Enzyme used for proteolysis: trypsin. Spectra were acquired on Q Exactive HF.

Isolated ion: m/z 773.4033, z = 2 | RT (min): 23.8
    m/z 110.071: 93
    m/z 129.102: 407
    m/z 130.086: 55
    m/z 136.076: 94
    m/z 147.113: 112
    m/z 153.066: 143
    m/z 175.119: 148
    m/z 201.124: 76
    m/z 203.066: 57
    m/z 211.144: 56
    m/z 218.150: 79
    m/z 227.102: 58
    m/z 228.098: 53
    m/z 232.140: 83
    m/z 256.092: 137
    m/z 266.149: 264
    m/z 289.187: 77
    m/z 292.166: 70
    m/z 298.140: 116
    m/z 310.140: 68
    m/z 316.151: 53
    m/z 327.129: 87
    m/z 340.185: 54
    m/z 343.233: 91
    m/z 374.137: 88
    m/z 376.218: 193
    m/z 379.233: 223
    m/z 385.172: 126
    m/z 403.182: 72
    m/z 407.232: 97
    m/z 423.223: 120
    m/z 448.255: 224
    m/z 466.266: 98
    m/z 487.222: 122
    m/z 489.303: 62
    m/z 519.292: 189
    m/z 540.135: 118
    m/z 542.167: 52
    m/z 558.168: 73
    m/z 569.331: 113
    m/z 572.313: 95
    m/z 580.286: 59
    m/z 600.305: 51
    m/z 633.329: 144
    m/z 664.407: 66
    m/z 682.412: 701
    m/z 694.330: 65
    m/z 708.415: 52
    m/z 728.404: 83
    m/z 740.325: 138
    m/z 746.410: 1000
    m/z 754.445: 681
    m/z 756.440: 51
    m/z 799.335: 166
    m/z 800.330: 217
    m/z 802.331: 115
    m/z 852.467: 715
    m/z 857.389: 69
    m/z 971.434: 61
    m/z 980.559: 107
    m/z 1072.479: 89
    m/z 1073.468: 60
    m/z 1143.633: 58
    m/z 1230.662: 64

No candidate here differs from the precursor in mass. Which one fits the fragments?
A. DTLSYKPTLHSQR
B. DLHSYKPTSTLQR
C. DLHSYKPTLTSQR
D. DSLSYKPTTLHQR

Best fit: D
The b and y ion matches total 1 for A, 1 for B, 1 for C and 10 for D.

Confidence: almost certain
Peaks accounted for:
852.467,y_7
175.119,y_1
385.172,b_4-H2O
298.140,b_3-H2O
980.559,y_8
572.313,y_9++
136.076,Y immonium
110.071,H immonium
403.182,b_4
694.330,b_6
1230.662,y_10
1143.633,y_9
203.066,b_2
316.151,b_3